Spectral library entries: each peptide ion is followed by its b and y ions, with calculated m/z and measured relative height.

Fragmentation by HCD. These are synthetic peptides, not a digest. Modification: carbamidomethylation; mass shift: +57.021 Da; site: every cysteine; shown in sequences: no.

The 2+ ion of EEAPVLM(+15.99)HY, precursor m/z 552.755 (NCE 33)
182.0812: 160 (y(1)),
259.0925: 470 (b(2)),
319.1401: 589 (y(2)),
330.1296: 60 (b(3)),
388.1940: 999 (y(6)^2),
423.7126: 80 (y(7)^2),
466.1755: 300 (y(3)),
579.2595: 569 (y(4)),
678.3279: 320 (y(5)),
775.3807: 729 (y(6)),
846.4178: 160 (y(7)),
923.4291: 10 (b(8))

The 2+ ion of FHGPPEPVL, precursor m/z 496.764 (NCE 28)
132.1019: 180 (y(1)),
231.1703: 30 (y(2)),
268.6344: 60 (b(5)^2),
285.1346: 80 (b(2)),
328.2231: 220 (y(3)),
333.1557: 90 (b(6)^2),
342.1561: 40 (b(3)),
381.6821: 769 (b(7)^2),
431.2163: 60 (b(8)^2),
439.2088: 40 (b(4)),
536.2616: 80 (b(5)),
665.3042: 999 (b(6)),
762.3569: 40 (b(7)),
861.4254: 210 (b(8))

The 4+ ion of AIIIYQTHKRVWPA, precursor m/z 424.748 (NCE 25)
185.1284: 160 (b(2)),
187.1077: 130 (y(2)),
298.2125: 30 (b(3)),
373.1870: 20 (y(3)),
429.2315: 20 (y(10)^3),
447.2589: 20 (y(7)^2),
466.9262: 50 (y(11)^3),
497.7827: 50 (y(8)^2),
504.6209: 80 (y(12)^3),
561.8120: 80 (y(9)^2),
628.3566: 20 (y(5)),
643.3436: 999 (y(10)^2),
699.8857: 450 (y(11)^2),
756.4277: 30 (y(12)^2),
893.5104: 10 (y(7)),
994.5581: 20 (y(8))

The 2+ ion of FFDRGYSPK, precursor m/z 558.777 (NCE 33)
147.1128: 350 (y(1)),
244.1656: 849 (y(2)),
295.1441: 50 (b(2)),
331.1976: 140 (y(3)),
354.1954: 100 (y(6)^2),
410.1711: 30 (b(3)),
411.7089: 20 (y(7)^2),
437.1981: 20 (b(7)^2),
485.2431: 60 (y(8)^2),
551.2824: 40 (y(5)),
566.2722: 90 (b(4)),
623.2936: 50 (b(5)),
707.3835: 50 (y(6)),
786.3569: 250 (b(6)),
822.4105: 200 (y(7)),
873.3890: 999 (b(7)),
969.4789: 180 (y(8))

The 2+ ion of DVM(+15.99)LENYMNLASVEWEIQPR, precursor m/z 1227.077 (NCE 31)
175.1190: 170 (y(1)),
215.1026: 50 (b(2)),
272.1717: 879 (y(2)),
362.1380: 789 (b(3)),
400.2303: 659 (y(3)),
475.2221: 240 (b(4)),
513.3143: 260 (y(4)),
604.2647: 200 (b(5)),
642.3569: 390 (y(5)),
718.3076: 120 (b(6)),
828.4363: 529 (y(6)),
881.3710: 410 (b(7)),
957.4789: 999 (y(7)),
1012.4114: 50 (b(8)),
1056.5472: 290 (y(8)),
1126.4543: 40 (b(9)),
1143.5793: 779 (y(9)),
1214.6165: 909 (y(10)),
1239.5385: 230 (b(10)),
1310.5756: 50 (b(11)),
1327.7004: 280 (y(11)),
1441.7434: 360 (y(12)),
1572.7839: 280 (y(13)),
1735.8472: 30 (y(14)),
1849.8901: 50 (y(15))

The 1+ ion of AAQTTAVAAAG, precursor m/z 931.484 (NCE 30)
143.0815: 150 (b(2)),
271.1401: 500 (b(3)),
372.1878: 250 (b(4)),
473.2354: 566 (b(5)),
544.2725: 999 (b(6)),
643.3409: 932 (b(7)),
714.3781: 866 (b(8)),
785.4152: 583 (b(9)),
856.4523: 183 (b(10))

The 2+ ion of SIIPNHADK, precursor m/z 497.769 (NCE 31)
147.1128: 40 (y(1)),
201.1234: 549 (b(2)),
262.1397: 20 (y(2)),
314.2074: 40 (b(3)),
333.1768: 30 (y(3)),
341.1694: 180 (y(6)^2),
397.7114: 130 (y(7)^2),
470.2358: 110 (y(4)),
584.2787: 60 (y(5)),
681.3315: 999 (y(6)),
794.4155: 260 (y(7))

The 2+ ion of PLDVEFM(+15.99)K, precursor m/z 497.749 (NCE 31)
147.1128: 143 (y(1)),
211.1441: 505 (b(2)),
294.1482: 362 (y(2)),
326.1711: 571 (b(3)),
425.2395: 110 (b(4)),
441.2166: 395 (y(3)),
554.2820: 154 (b(5)),
570.2592: 230 (y(4)),
669.3276: 307 (y(5)),
701.3505: 110 (b(6)),
784.3546: 999 (y(6)),
897.4387: 549 (y(7))

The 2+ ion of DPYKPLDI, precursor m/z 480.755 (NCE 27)
132.1019: 669 (y(1)),
213.0870: 330 (b(2)),
247.1288: 559 (y(2)),
357.6947: 190 (b(6)^2),
360.2129: 20 (y(3)),
374.7156: 30 (y(6)^2),
376.1503: 220 (b(3)),
415.2082: 250 (b(7)^2),
423.2420: 999 (y(7)^2),
457.2657: 659 (y(4)),
504.2453: 180 (b(4)),
585.3607: 420 (y(5)),
601.2980: 30 (b(5)),
714.3821: 509 (b(6)),
748.4240: 659 (y(6)),
829.4091: 609 (b(7)),
845.4767: 40 (y(7))

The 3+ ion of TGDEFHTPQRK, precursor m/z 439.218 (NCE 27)
147.1128: 10 (y(1)),
159.0764: 160 (b(2)),
264.6663: 30 (y(4)^2),
274.1034: 40 (b(3)),
315.1901: 30 (y(5)^2),
344.1403: 30 (b(6)^2),
383.7196: 70 (y(6)^2),
394.6641: 20 (b(7)^2),
457.2538: 110 (y(7)^2),
521.7751: 160 (y(8)^2),
528.3253: 270 (y(4)),
579.2885: 470 (y(9)^2),
607.7993: 999 (y(10)^2),
629.3729: 140 (y(5)),
687.2733: 60 (b(6)),
766.4318: 40 (y(6))